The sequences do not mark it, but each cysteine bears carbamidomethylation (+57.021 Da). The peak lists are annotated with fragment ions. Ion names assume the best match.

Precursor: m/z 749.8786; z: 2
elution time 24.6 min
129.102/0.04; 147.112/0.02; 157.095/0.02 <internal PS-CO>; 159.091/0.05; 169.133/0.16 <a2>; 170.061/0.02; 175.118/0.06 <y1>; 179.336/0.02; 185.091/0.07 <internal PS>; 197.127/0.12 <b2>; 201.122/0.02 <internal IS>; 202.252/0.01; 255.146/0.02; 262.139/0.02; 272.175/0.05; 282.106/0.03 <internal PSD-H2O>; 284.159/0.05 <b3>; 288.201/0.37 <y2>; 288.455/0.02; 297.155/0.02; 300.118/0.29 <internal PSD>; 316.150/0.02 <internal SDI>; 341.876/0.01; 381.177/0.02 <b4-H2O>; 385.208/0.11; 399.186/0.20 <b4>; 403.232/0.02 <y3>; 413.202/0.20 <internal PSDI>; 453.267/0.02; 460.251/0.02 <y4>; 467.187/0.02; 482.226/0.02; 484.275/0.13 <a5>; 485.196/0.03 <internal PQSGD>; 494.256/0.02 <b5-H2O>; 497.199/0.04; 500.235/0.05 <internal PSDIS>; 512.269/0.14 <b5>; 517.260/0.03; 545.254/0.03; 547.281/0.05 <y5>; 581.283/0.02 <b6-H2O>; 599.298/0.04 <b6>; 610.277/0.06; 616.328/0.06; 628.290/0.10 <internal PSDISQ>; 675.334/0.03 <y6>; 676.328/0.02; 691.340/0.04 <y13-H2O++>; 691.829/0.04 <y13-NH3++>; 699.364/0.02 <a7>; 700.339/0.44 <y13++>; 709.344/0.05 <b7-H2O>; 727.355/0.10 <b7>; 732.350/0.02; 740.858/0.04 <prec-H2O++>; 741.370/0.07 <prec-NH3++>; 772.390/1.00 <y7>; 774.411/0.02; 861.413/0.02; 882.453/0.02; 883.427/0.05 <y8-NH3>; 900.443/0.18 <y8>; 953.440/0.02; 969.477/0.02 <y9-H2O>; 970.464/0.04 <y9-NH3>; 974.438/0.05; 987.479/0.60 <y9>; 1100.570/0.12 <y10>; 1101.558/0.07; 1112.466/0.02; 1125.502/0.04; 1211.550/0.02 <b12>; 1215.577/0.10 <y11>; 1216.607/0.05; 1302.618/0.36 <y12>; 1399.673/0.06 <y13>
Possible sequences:
1. VPSDISQPQSGDLR, probability 99%
Mods: none; Chemical formula: C62H103N19O24; Calculated monoisotopic mass: 1497.7423 Da; Explained intensity: 85%; Cleavages seen: 13 of 13; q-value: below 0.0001; Observed mass: 1497.743 Da

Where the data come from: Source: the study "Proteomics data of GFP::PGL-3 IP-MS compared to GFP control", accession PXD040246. Source organism: Caenorhabditis elegans. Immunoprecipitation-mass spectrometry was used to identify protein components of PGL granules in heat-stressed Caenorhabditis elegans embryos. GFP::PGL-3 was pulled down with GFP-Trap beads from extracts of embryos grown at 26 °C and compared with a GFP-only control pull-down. Experimental condition: material: embryos; treatment: heat stress (26 °C); extract: GFP-Trap immunoprecipitation. The peptides result from digestion with trypsin. MS2 spectra: HCD, acquired on Orbitrap Exploris 480.